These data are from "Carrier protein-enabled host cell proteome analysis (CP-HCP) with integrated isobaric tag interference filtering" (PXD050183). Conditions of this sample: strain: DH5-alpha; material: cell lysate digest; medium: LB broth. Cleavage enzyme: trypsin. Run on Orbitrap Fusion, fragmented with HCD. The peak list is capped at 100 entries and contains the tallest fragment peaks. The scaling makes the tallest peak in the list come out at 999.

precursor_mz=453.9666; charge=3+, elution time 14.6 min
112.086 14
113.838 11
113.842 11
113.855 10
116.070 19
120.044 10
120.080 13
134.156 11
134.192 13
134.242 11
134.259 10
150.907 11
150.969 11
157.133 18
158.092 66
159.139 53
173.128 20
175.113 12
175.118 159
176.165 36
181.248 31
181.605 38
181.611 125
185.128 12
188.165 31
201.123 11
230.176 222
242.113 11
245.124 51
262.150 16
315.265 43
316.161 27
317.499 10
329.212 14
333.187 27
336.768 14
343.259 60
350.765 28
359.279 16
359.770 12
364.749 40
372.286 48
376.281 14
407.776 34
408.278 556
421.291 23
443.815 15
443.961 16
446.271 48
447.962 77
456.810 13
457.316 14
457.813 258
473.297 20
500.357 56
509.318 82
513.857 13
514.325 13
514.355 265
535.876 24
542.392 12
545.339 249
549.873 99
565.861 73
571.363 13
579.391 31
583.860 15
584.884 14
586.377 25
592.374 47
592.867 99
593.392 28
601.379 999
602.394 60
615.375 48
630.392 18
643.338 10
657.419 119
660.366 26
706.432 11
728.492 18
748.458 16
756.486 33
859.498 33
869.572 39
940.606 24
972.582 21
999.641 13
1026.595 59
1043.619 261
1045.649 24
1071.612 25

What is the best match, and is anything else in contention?
(tmt)-IK(tmt)DVLASR [0.99]

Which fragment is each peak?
{"Imm-R-NH3": 112.086, "y1-NH3": 158.092, "y1": 175.118, "y2-NH3": 245.124, "y2": 262.150, "a1": 315.265, "y3-NH3": 316.161, "y3": 333.187, "b1": 343.259, "b2^2+": 350.765, "b3^2+": 408.278, "y4": 446.271, "parent-H2O^3+": 447.962, "b4^2+": 457.813, "y7^2+": 509.318, "b5^2+": 514.355, "y5": 545.339, "b6^2+": 549.873, "b7-NH3^2+": 584.884, "b7^2+": 593.392, "y6-NH3": 643.338, "y6": 660.366, "y7-H2O": 999.641}

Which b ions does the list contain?
b1, b2, b3, b4, b5, b6 and b7.

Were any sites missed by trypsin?
The number of missed sites is 1: after K2.

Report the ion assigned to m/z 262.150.
The ion at m/z 262.150 is y2, corresponding to the last 2 residues (SR), charge 1+.